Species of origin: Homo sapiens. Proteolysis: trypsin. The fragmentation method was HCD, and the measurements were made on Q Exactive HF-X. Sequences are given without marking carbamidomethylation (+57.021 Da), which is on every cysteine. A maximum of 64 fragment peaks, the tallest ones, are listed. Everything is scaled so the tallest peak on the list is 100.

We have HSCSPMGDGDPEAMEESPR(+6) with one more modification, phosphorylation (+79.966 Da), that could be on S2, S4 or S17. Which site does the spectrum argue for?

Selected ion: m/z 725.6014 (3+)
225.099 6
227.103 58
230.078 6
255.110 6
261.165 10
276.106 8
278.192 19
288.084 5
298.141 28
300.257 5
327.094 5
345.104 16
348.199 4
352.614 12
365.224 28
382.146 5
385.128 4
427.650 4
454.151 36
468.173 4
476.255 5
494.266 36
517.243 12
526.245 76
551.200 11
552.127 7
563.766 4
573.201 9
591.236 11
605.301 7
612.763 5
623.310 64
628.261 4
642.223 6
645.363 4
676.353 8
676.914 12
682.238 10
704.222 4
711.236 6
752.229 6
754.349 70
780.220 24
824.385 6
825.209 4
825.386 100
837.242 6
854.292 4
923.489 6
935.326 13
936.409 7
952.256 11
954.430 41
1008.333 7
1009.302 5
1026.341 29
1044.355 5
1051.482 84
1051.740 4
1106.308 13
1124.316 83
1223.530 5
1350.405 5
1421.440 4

site: S4 | peptide: HSCS(ph)PMGDGDPEAMEESPR(+6). Evidence: b2+ at 225.099 and b3+ at 385.128. Fits S4. Does not fit S2. The observation of y7+ at 825.386, y9+ at 1051.482 and b10+ at 1124.316 is consistent with S4 and inconsistent with S17.

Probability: 0.98
Peak assignments: b2+ 225.099 | int(PE) 227.103 | int(GDG) 230.078 | y2-NH3+ 261.165 | b5-H3PO4++ 276.106 | y2+ 278.192 | int(DGD) 288.084 | int(PEA) 298.141 | int(GDGD) 345.104 | y3-NH3+ 348.199 | y3+ 365.224 | b3+ 385.128 | b8-H3PO4++ 427.650 | b4-H3PO4+ 454.151 | y4-H2O+ 476.255 | y4+ 494.266 | y9-H2O++ 517.243 | y9++ 526.245 | b5-H3PO4+ 551.200 | b4+ 552.127 | int(PMGDGD) 573.201 | y5-H2O+ 605.301 | y5+ 623.310 | b6-H3PO4+ 682.238 | a6+ 752.229 | y6+ 754.349 | b6+ 780.220 | y7+ 825.386 | b7+ 837.242 | b8-H3PO4+ 854.292 | y8+ 954.430 | b10-H3PO4+ 1026.341 | y9+ 1051.482 | b10-H2O+ 1106.308 | b10+ 1124.316 | y11+ 1223.530 | b12+ 1350.405 | b13+ 1421.440